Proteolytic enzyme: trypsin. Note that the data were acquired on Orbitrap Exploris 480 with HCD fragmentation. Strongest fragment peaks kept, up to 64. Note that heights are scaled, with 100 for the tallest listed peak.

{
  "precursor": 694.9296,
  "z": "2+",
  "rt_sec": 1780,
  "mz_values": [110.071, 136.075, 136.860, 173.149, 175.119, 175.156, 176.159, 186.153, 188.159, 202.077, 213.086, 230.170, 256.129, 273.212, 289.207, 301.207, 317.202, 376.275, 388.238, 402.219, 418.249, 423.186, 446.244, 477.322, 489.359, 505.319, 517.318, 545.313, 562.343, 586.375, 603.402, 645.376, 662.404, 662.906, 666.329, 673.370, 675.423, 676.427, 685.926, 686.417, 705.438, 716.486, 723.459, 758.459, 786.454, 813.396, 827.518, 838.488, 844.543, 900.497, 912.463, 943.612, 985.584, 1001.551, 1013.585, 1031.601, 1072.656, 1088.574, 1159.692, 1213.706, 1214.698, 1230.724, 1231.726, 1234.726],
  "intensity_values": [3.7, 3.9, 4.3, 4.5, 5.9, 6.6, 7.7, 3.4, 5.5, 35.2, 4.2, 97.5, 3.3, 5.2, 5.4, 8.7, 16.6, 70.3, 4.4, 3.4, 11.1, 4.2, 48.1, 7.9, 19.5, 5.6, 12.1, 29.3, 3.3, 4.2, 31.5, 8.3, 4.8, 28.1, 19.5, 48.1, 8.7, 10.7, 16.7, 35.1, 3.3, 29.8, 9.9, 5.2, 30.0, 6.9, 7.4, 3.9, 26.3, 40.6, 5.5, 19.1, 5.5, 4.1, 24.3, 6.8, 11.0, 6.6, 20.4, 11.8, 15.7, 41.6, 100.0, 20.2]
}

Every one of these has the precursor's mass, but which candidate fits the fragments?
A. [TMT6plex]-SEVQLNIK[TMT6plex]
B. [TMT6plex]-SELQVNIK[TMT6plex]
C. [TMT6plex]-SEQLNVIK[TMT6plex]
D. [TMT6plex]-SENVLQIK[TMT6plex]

Select A ([TMT6plex]-SEVQLNIK[TMT6plex]). Matched b and y fragment ions: 14 for A, 10 for B, 8 for C and 8 for D.

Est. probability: 99%
Fragment annotation:
* 230.170 = cleaved tag
* 289.207 = a(1)
* 317.202 = b(1)
* 376.275 = y(1)
* 418.249 = a(2)
* 446.244 = b(2)
* 489.359 = y(2)
* 517.318 = a(3)
* 545.313 = b(3)
* 586.375 = y(3)-NH3
* 603.402 = y(3)
* 645.376 = a(4)
* 673.370 = b(4)
* 685.926 = parent-H2O^2+
* 686.417 = parent-NH3^2+
* 716.486 = y(4)
* 758.459 = a(5)
* 786.454 = b(5)
* 827.518 = y(5)-NH3
* 844.543 = y(5)
* 900.497 = b(6)
* 943.612 = y(6)
* 985.584 = a(7)
* 1013.585 = b(7)
* 1072.656 = y(7)